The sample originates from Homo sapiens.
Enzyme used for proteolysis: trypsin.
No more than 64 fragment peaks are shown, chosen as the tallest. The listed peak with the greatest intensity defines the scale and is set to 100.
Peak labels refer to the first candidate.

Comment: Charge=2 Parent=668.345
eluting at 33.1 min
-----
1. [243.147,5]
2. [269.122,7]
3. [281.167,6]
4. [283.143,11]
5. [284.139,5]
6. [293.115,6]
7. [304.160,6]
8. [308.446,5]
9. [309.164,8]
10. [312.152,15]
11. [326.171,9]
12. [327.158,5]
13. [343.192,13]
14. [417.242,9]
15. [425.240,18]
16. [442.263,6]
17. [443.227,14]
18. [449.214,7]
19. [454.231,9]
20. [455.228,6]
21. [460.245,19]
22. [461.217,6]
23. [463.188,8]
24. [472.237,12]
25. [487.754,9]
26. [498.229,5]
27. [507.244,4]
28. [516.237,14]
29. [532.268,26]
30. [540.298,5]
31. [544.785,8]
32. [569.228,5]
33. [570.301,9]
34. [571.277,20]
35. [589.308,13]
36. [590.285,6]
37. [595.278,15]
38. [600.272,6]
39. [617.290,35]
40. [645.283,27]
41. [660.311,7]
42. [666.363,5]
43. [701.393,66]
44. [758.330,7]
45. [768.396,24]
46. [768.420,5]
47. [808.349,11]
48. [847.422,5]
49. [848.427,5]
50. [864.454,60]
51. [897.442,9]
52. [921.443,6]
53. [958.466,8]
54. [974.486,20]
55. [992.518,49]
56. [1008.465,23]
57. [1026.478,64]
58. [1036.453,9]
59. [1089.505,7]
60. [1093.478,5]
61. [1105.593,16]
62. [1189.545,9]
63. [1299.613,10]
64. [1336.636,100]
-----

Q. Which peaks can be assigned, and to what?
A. 701.393 y6, 864.454 y7, 992.518 y8, 617.290 b5-H2O, 571.277 y5-NH3, 460.245 y4, 1105.593 y9, 443.227 y4-NH3, 472.237 b4, 326.171 b3-H2O, 454.231 b4-H2O, 544.785 y9-NH3(2+), 848.427 y7-NH3+i, 847.422 y7-NH3

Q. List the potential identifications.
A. ETLQYLQQNAK
Confidence in the match: confident

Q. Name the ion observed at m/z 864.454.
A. m/z 864.454 is assigned as y7, that is, the last 7 residues (YLQQNAK), charge 1+.

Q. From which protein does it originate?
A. Gamma-tubulin complex component 2 (TUBGCP2, Q9BSJ2), residues 93 to 103.

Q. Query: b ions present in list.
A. b4.

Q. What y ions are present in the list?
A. y4, y6, y7, y8 and y9.